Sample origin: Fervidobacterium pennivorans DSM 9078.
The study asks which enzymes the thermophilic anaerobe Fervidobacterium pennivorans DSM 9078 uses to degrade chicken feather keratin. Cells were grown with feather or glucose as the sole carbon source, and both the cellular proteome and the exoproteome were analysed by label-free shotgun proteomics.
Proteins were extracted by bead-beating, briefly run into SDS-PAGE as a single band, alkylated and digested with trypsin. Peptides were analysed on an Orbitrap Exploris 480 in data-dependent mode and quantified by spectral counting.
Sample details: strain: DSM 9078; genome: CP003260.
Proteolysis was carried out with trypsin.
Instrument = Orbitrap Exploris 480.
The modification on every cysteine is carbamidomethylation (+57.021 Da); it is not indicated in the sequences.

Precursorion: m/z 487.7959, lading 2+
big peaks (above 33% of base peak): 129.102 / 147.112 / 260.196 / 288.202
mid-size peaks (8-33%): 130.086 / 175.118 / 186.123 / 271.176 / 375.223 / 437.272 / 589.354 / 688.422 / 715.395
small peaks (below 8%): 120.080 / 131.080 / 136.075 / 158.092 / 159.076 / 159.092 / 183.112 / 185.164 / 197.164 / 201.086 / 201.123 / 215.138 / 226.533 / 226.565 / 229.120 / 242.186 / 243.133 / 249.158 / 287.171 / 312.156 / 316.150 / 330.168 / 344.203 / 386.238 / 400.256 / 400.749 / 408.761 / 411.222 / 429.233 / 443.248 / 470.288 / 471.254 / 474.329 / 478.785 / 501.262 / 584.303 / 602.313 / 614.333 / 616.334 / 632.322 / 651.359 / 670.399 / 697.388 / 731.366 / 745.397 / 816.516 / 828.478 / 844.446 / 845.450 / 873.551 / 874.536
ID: TGKVDTLIK
Conf.: confident, 99%
Close rivals: none found
Modifications: none
Monoisotopic mass: 973.5808 Da
Mass error: -3.6 ppm
Intensity explained: 68%
Cleavages seen: 8 of 8
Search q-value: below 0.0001
Protein match: Cell division protein FtsZ (ftsZ, H9UAH5)
Species: Fervidobacterium pennivorans
Termini: one end was not made by the enzyme
What each peak is: 147.112: y1, 260.196: y2, 474.329: y4, 589.354: y5, 688.422: y6, 816.516: y7, 408.761: y7++, 437.272: y8++, 159.076: b2, 287.171: b3, 386.238: b4, 501.262: b5, 602.313: b6, 715.395: b7, 828.478: b8, 129.102: y1-H2O, 130.086: y1-NH3, 242.186: y2-H2O, 584.303: b6-H2O, 697.388: b7-H2O, 131.080: a2, 186.123: int GK, 215.138: int TL, 312.156: int DTL-H2O, 316.150: int VDT, 330.168: int DTL, 429.233: int VDTL, 443.248: int DTLI